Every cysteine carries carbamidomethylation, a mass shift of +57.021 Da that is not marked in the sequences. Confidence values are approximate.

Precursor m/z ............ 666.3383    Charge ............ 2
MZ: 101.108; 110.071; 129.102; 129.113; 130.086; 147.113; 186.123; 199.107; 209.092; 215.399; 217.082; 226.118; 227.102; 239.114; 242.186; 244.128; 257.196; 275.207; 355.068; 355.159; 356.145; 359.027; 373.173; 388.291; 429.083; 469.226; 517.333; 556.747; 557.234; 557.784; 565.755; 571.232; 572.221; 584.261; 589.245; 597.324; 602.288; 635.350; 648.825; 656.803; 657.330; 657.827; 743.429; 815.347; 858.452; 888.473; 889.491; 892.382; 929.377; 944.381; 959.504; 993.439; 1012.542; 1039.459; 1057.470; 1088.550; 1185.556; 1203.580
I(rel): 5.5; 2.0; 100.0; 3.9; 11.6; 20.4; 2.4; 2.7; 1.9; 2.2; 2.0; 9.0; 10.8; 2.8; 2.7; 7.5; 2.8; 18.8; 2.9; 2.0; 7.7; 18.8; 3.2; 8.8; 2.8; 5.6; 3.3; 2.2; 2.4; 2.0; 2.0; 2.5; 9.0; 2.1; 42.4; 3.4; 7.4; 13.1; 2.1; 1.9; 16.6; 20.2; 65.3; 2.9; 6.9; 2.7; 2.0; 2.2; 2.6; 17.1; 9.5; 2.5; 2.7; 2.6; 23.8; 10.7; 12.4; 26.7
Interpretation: KDETDPEEIKK (0.99)
Modifications: none | Elemental formula: C56H94N14O23 | Calculated monoisotopic mass: 1330.6616 Da | Precursor mass error: +0.3 ppm | Explained intensity: 86% | Backbone bonds with an ion: 9 of 10
Annotation: 147.113 -> y1 | 275.207 -> y2 | 388.291 -> y3 | 517.333 -> y4 | 743.429 -> y6 | 858.452 -> y7 | 959.504 -> y8 | 1088.550 -> y9 | 1203.580 -> y10 | 602.288 -> y10^2 | 244.128 -> b2 | 373.173 -> b3 | 589.245 -> b5 | 815.347 -> b7 | 944.381 -> b8 | 1057.470 -> b9 | 1185.556 -> b10 | 129.102 -> y1-18 | 130.086 -> y1-17 | 257.196 -> y2-18 | 226.118 -> b2-18 | 227.102 -> b2-17 | 355.159 -> b3-18 | 356.145 -> b3-17 | 571.232 -> b5-18 | 572.221 -> b5-17 | 1039.459 -> b9-18 | 101.108 -> a1 | 657.330 -> prec-18^2 | 657.827 -> prec-17^2 | 217.082 -> int TD | 242.186 -> int IK | 469.226 -> int PEEI | 597.324 -> int PEEIK

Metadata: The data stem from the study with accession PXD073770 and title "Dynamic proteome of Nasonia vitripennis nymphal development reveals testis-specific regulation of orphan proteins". The analysed material came from Nasonia vitripennis. Cleavage enzyme: trypsin. Tandem mass spectra were obtained on Q Exactive HF.